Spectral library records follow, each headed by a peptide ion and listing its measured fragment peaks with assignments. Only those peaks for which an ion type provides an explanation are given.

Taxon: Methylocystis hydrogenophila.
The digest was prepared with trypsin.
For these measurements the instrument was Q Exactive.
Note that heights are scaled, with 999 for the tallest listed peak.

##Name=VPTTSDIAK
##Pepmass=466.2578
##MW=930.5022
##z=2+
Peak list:
70.0659 [693] immonium P / 72.0816 [441] immonium V / 74.0607 [33] immonium T
84.0815 [81] immonium K-NH3 / 86.0971 [153] immonium L/I / 129.1024 [124] y(1)-H2O
130.0864 [81] y(1)-NH3 / 147.1129 [137] y(1) / 157.1337 [15] internal IA-CO
169.1337 [138] a(2) / 171.1129 [117] internal PT-CO / 181.0974 [15] internal PT-H2O
185.1289 [14] internal IA / 197.1285 [114] b(2) / 199.1078 [117] internal PT
201.1228 [23] y(2)-NH3 / 218.1502 [73] y(2) / 300.1553 [18] internal PTT
331.2347 [79] y(3) / 405.1627 [20] internal TTSD / 407.7184 [47] y(8)-H2O++
416.7244 [999] y(8)++ / 446.2590 [15] y(4) / 457.2562 [19] parent-H2O++
502.2131 [66] internal PTTSD / 533.2950 [54] y(5) / 615.2985 [21] internal PTTSDI
634.3408 [210] y(6) / 717.3801 [15] y(7)-H2O / 735.3884 [340] y(7)
832.4406 [133] y(8)
Confidence: very strong, 99%

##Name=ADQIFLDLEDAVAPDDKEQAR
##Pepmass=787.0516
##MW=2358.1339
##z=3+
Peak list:
187.0714 [220] b(2) / 229.1186 [57] internal LD / 233.1646 [83] internal IF-CO
244.0927 [155] internal DQ / 261.1598 [88] internal IF / 287.1352 [56] a(3)
297.1194 [54] b(3)-H2O / 298.1032 [61] b(3)-NH3 / 315.1297 [795] b(3)
357.1764 [57] internal DQI / 358.1594 [71] internal DLE / 365.1819 [78] y(6)-NH3++
374.2133 [51] y(3) / 376.1865 [160] internal FLD / 383.1915 [59] internal VAPD
400.2188 [103] a(4) / 428.2135 [151] b(4) / 473.1870 [56] internal DLED
479.7329 [154] y(8)++ / 489.2708 [50] internal IFLD / 515.2507 [92] y(9)++
575.2830 [61] b(5) / 600.3052 [91] y(11)++ / 631.3528 [153] y(5)
657.8161 [68] y(12)++ / 722.3390 [98] y(13)++ / 746.3781 [133] y(6)
778.8798 [141] y(14)++ / 836.3936 [308] y(15)++ / 861.4055 [79] y(7)
892.9369 [306] y(16)++ / 958.4583 [999] y(8) / 966.4705 [556] y(17)++
1023.0143 [165] y(18)++ / 1029.4954 [808] y(9) / 1199.6012 [170] y(11)
1314.6278 [178] y(12) / 1443.6685 [108] y(13)
Confidence: very strong, 99%

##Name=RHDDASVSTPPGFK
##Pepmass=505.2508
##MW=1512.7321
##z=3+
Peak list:
120.0816 [35] immonium F / 129.1023 [75] y(1)-H2O / 147.1125 [54] y(1)
155.0822 [34] internal PG / 159.1129 [83] internal SV-CO / 161.0919 [41] internal ST-CO
169.0971 [93] internal SV-H2O / 171.0763 [43] internal ST-H2O / 187.1075 [48] internal SV
189.0882 [57] internal ST / 199.1079 [65] internal TP / 205.1024 [38] b(3)++
252.1351 [39] internal PPG / 262.6141 [417] b(4)++ / 273.1575 [145] y(5)++
298.1331 [233] b(5)++ / 314.6768 [39] y(6)-H2O++ / 332.6435 [381] b(6)-H2O++
341.6490 [247] b(6)++ / 351.2035 [48] y(3) / 382.1786 [47] b(7)-H2O++
409.1938 [68] b(3) / 425.6935 [162] b(8)-H2O++ / 434.6993 [46] b(8)++
448.2554 [252] y(4) / 524.2213 [261] b(4) / 545.3082 [999] y(5)
595.2587 [220] b(5) / 628.3458 [34] y(6)-H2O / 654.2950 [84] a(6)
664.2794 [532] b(6)-H2O / 682.2897 [618] b(6) / 733.3874 [470] y(7)
753.3599 [110] a(7) / 781.3593 [116] b(7) / 850.3769 [62] b(8)-H2O
919.4893 [41] y(9)
Confidence: very strong, 99%

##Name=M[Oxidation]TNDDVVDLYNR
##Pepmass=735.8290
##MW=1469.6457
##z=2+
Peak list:
136.0756 [146] immonium Y / 158.0920 [31] y(1)-NH3 / 175.1191 [275] y(1)
185.0923 [92] b(2)-CH4SO / 216.0970 [48] internal TN / 221.0952 [234] a(2)
230.0766 [55] internal ND / 249.0904 [437] b(2) / 272.1329 [55] y(2)-NH3
289.1621 [178] y(2) / 363.1319 [82] b(3) / 444.1718 [30] internal NDDV
446.1515 [30] internal TNDD / 452.2260 [378] y(3) / 460.1487 [30] b(4)-H2O
478.1596 [112] b(4) / 565.3107 [557] y(4) / 575.1761 [77] b(5)-H2O
576.1627 [31] b(5)-NH3 / 593.1855 [126] b(5) / 663.3090 [32] y(5)-NH3
674.2451 [69] b(6)-H2O / 680.3359 [782] y(5) / 692.2633 [59] b(6)
726.8235 [107] parent-H2O++ / 727.3149 [108] parent-NH3++ / 779.4048 [999] y(6)
878.4764 [373] y(7) / 993.5007 [377] y(8) / 1108.5247 [379] y(9)
1205.5339 [70] y(10)-NH3 / 1222.5734 [535] y(10) / 1305.5973 [54] y(11)-H2O
1323.6205 [137] y(11)
Confidence: very strong, 99%

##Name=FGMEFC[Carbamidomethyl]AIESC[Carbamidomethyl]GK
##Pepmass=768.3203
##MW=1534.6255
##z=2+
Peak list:
120.0810 [898] immonium F / 129.1024 [209] y(1)-H2O / 133.0437 [96] immonium C(cam)
147.1129 [166] y(1) / 161.0748 [128] internal GM-CO / 177.1028 [112] a(2)
189.0700 [141] internal GM / 204.1343 [207] y(2) / 205.0975 [419] b(2)
233.0967 [101] internal ME-CO / 261.0905 [329] internal ME / 308.1078 [104] internal FC[Carbamidomethyl]
318.1112 [236] internal GME / 336.1377 [257] b(3) / 364.1647 [364] y(3)
437.1881 [147] a(4) / 451.1970 [694] y(4) / 465.1788 [287] b(4)
562.2279 [135] y(5)-H2O / 580.2394 [728] y(5) / 693.3240 [493] y(6)
764.3602 [636] y(7) / 924.3915 [999] y(8) / 1071.4567 [904] y(9)
1182.5005 [99] y(10)-H2O / 1200.5032 [448] y(10) / 1388.5543 [152] y(12)
Confidence: very strong, 99%